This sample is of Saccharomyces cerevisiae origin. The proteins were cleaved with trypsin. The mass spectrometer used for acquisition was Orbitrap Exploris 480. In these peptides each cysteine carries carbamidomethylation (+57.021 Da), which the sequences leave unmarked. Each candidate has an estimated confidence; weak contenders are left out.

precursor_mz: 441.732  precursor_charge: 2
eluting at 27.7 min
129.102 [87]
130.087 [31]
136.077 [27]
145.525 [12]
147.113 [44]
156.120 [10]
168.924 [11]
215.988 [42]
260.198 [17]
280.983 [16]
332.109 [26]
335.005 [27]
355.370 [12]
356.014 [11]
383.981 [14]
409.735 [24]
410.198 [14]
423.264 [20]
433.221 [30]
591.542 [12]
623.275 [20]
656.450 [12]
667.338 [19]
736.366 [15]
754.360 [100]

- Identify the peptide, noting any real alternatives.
  KSDEYLK [high]

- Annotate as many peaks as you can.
  129.102 -> y_1-H2O; 130.087 -> y_1-NH3; 136.077 -> imm Y; 147.113 -> y_1; 260.198 -> y_2; 332.109 -> internal SDE; 423.264 -> y_3; 433.221 -> prec-NH3(2+); 623.275 -> b_5; 667.338 -> y_5; 736.366 -> b_6; 754.360 -> y_6

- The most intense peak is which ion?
  The signal at m/z 754.360 corresponds to y_6, namely the last 6 residues (SDEYLK), charge 1+.

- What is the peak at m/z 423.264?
  The peak at m/z 423.264 comes from y_3, that is, the last 3 residues (YLK), charge 1+.

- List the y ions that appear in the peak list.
  y1, y2, y3, y5 and y6.